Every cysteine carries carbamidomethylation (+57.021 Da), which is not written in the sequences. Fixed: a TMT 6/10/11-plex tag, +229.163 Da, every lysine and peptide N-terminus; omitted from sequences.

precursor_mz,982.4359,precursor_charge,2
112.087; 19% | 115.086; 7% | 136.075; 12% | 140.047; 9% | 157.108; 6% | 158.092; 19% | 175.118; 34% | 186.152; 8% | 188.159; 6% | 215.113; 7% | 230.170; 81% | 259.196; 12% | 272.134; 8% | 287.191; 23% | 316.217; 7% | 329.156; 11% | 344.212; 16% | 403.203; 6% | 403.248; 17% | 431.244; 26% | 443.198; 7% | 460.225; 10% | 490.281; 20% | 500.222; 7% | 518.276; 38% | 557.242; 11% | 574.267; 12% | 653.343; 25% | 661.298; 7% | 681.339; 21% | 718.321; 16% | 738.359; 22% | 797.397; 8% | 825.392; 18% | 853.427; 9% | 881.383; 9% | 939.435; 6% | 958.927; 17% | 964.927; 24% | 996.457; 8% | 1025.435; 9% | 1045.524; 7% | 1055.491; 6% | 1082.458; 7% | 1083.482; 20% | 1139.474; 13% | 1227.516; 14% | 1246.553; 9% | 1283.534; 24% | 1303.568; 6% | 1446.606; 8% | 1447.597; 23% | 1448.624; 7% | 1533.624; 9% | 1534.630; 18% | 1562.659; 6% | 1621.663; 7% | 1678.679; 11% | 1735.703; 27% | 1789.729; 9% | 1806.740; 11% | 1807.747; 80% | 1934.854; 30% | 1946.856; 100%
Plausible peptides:
1) GGSSYGSGGGSYGSGGGGGGGR: 99%
Modifications: only the fixed ones; Chemical formula: C75[13C]4H119N26[15N]O32; Bond coverage: 17 of 21; Protein match: Keratin, type II cytoskeletal 1 (KRT1, P04264); Location: 528-549; Taxon: Homo sapiens; Precursor neutral mass: 1962.857 Da; Cleavage: one end was not made by the enzyme; Order not shown by the fragments: none
Annotation: [(112.087, "Imm-R-NH3"), (136.075, "Imm-Y"), (157.108, "y1-H2O"), (158.092, "y1-NH3"), (175.118, "y1"), (215.113, "y2-NH3"), (230.170, "cleaved tag"), (259.196, "a1"), (272.134, "y3-NH3"), (287.191, "b1"), (316.217, "a2"), (329.156, "y4-NH3"), (344.212, "b2"), (403.203, "y5"), (403.248, "a3"), (431.244, "b3"), (443.198, "y6-NH3"), (460.225, "y6"), (490.281, "a4"), (500.222, "y7-NH3"), (518.276, "b4"), (557.242, "y8-NH3"), (574.267, "y8"), (653.343, "a5"), (661.298, "y9"), (681.339, "b5"), (718.321, "y10"), (738.359, "b6"), (797.397, "a7"), (825.392, "b7"), (881.383, "y11"), (939.435, "b9"), (996.457, "b10"), (1025.435, "y13"), (1055.491, "a11"), (1082.458, "y14"), (1083.482, "b11"), (1139.474, "y15"), (1246.553, "b12"), (1283.534, "y17"), (1303.568, "b13"), (1446.606, "y18"), (1533.624, "y19")]

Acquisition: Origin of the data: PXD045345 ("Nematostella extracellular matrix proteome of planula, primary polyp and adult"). The material is from Nematostella vectensis. Sample conditions: material: decellularized mesoglea (extracellular matrix). The protease here was trypsin. Tandem mass spectra were obtained on Q Exactive.